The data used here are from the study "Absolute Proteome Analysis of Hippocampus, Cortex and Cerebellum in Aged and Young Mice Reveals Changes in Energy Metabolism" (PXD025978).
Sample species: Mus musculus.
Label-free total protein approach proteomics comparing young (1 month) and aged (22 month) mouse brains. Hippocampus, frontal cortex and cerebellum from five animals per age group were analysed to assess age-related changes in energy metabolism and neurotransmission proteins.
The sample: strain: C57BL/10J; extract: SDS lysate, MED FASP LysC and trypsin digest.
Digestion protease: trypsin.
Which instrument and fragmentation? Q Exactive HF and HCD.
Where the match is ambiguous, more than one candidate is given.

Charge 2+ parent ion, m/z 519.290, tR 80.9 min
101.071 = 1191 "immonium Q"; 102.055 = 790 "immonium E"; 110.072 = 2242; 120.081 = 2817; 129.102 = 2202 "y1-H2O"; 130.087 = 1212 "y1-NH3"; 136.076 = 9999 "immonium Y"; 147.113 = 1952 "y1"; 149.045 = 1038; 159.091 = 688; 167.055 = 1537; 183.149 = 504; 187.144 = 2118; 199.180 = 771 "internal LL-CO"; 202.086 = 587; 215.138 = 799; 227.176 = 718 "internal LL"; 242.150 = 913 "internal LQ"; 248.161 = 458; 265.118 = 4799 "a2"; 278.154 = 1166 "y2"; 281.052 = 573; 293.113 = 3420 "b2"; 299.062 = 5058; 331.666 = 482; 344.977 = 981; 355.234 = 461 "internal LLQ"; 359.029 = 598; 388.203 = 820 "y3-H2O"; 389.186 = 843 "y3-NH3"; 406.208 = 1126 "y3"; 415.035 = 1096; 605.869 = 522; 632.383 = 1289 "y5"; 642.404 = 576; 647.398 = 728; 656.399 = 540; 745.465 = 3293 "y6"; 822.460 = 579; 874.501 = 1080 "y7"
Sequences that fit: {"YELLLQMK": "99%"}
Mods: none
Calculated mass: 1036.5627 Da
Order not shown by the fragments: none